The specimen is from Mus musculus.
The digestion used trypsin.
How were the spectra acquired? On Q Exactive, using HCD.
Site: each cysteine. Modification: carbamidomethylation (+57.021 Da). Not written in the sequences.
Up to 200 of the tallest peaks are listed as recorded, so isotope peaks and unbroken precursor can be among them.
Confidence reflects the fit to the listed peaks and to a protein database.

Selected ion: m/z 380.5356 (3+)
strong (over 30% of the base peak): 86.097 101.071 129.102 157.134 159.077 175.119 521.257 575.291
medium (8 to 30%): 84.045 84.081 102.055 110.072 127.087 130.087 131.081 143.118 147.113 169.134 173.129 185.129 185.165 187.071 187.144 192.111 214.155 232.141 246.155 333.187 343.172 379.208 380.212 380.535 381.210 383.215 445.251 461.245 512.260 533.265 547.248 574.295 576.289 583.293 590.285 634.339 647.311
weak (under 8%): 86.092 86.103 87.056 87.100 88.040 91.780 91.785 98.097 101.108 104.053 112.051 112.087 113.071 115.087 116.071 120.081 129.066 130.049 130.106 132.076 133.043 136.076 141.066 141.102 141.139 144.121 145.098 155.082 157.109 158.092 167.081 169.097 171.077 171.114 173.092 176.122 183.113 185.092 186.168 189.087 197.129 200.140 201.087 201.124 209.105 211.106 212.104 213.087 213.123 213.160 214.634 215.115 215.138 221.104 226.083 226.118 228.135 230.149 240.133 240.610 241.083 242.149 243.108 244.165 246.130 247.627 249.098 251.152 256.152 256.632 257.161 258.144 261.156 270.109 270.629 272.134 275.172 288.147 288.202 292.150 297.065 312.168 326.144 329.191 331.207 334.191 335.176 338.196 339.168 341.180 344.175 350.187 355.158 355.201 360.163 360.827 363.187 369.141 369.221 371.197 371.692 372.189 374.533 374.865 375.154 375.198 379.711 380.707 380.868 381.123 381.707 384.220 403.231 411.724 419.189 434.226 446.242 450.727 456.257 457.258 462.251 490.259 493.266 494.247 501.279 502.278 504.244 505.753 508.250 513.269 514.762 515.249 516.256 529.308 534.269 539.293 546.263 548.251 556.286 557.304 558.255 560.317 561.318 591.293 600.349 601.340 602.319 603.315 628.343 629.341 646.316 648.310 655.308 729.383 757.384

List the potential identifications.
ARDLTAEHAR
Match confidence: high

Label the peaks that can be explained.
* 86.097 = imm(L/I)
* 175.119 = y1
* 102.055 = imm(E)
* 110.072 = imm(H)
* 84.045 = imm(E-H2O)
* 383.215 = y3
* 246.155 = y2
* 380.535 = precursor+++
* 192.111 = y3++
* 512.260 = y4
* 343.172 = b3
* 583.293 = y5
* 628.343 = b6
* 557.304 = b5
* 158.092 = y1-NH3
* 380.868 = precursor+++ 13C
* 112.087 = imm(R-NH3)
* 88.040 = imm(D)
* 87.100 = imm(L/I) 13C
* 456.257 = b4
* 757.384 = b7
* 539.293 = b5-H2O
* 600.349 = a6
* 384.220 = y3 13C
* 494.247 = y4-H2O
* 326.144 = b3-NH3
* 292.150 = y5++
* 374.533 = precursor-H2O+++
* 457.258 = b4 13C
* 513.269 = y4 13C
* 344.175 = b3 13C
* 374.865 = precursor-H2O+++ 13C
* 247.627 = y4-H2O++
* 157.109 = y1-H2O
* 176.122 = y1 13C
* 629.341 = b6 13C
* 256.632 = y4++
* 529.308 = a5

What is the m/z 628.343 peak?
What appears at m/z 628.343 is b6, namely the first 6 residues (ARDLTA), charge 1+.

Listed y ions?
y1, y2, y3, y4 and y5.